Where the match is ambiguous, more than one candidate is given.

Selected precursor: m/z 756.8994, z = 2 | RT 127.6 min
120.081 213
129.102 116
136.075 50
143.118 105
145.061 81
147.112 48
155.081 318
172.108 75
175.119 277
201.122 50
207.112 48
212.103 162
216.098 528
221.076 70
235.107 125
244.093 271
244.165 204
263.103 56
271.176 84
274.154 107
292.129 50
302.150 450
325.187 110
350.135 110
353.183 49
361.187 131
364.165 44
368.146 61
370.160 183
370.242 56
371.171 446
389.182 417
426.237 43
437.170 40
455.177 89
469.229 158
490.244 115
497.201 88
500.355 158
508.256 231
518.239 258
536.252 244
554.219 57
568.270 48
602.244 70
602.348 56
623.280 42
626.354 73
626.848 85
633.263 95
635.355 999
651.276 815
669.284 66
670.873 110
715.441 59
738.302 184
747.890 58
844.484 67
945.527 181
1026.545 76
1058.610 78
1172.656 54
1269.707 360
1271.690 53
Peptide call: (cam)-DAPNLTELETKPK
Assignment confidence: 0.50
Competing matches: D(cam)APNLTELETKPK [0.40]
Same sequence; the site is what is uncertain.
Observed mass: 1511.784 Da
Ions assigned (best match): y11 2+ at 635.355, a2 at 216.098, y11 at 1269.707, b2 at 244.093, y2 at 244.165, y8 at 945.527, y1-H2O at 129.102, int PNL at 325.187, y12 2+ at 670.873, y11-NH3 2+ at 626.848, a1 at 145.061, y9 at 1058.610, y11-H2O 2+ at 626.354, y7 at 844.484, y6 at 715.441, precursor-H2O 2+ at 747.890, y5 at 602.348, y10 at 1172.656, b5 at 568.270, y1 at 147.112, int PNLT at 426.237, b4-H2O at 437.170

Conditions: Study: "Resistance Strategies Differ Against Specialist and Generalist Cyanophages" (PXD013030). The sample: organism: Synechococcus; treatment: uninfected. The digesting enzyme was trypsin. Spectra were recorded on Q Exactive using HCD fragmentation.